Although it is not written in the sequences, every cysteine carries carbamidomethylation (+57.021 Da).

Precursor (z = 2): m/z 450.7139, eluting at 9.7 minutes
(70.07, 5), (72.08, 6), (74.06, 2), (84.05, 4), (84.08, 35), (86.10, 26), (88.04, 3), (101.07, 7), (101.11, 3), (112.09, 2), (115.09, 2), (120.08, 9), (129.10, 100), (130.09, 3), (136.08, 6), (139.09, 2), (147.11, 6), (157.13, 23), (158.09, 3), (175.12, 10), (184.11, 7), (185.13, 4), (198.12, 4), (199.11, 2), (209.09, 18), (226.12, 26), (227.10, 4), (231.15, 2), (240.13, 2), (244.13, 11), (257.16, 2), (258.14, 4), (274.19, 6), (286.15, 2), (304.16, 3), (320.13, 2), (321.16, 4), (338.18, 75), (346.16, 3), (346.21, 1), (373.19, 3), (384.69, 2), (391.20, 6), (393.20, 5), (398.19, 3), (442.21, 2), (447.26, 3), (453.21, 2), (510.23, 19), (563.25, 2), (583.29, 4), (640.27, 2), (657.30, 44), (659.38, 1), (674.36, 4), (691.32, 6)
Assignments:
K-NH3 immonium 84.08
a1 88.04
K immonium 101.11
R-NH3 immonium 112.09
F immonium 120.08
Y immonium 136.08
y1-NH3 158.09
y1 175.12
b2-H2O 226.12
b2-NH3 227.10
b2 244.13
int(FGD) 320.13
y2-NH3 321.16
y2 338.18
b3-H2O 373.19
y6-NH3++ 384.69
b3 391.20
y6++ 393.20
y3 453.21
y4 510.23
b5 563.25
y5-NH3 640.27
y5 657.30
Proposed peptide: DKFGDYR (99%)
Modifications: none
Formula: C40H57N11O13
Calculated mass: 899.4137 Da
Share of listed intensity explained: 51%
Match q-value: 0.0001
From protein: RND transporter, hydrophobe/amphiphile efflux-1 (HAE1) family (MXAN_2967, Q1D847)
Observed mass: 899.413 Da
Order not fixed by the main ion series: none

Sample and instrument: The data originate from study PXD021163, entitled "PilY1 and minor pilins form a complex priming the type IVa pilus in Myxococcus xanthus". Derived from Myxococcus xanthus DK 1622. Peptides were generated by digestion with trypsin. Source instrument: Q Exactive.